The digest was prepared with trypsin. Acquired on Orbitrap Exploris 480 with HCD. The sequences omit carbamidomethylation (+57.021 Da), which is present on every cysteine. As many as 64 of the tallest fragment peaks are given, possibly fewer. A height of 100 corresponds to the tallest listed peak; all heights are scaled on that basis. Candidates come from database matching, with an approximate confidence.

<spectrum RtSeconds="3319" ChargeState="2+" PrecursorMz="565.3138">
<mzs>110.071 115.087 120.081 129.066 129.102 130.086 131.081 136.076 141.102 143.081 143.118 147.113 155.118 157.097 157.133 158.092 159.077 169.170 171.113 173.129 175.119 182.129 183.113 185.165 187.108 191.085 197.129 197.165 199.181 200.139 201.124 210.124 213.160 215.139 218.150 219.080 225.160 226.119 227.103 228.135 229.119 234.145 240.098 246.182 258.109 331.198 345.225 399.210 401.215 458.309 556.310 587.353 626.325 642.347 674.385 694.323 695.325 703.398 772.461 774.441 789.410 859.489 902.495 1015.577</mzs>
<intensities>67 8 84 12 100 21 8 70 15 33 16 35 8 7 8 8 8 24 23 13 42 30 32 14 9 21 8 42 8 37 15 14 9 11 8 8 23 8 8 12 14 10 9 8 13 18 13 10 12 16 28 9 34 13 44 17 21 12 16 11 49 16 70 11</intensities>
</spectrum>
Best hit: QVLDSEIGLR
How sure: 99%
PTMs: none
Formula: C48H84N14O17
Calculated mass: 1128.6139 Da
Precursor mass error: -0.7 ppm
Explained intensity: 24%
Bonds covered: 7 of 9
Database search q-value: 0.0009
Precursor neutral mass: 1128.613 Da
Residues whose order the peaks leave open: Q1-V2, G8-L9
Assignments: y1-NH3+ 158.092; y1+ 175.119; a2+ 200.139; b2-H2O+ 210.124; b2+ 228.135; y3+ 345.225; y4+ 458.309; precursor-H2O++ 556.310; y5+ 587.353; y6+ 674.385; y7+ 789.410; y8+ 902.495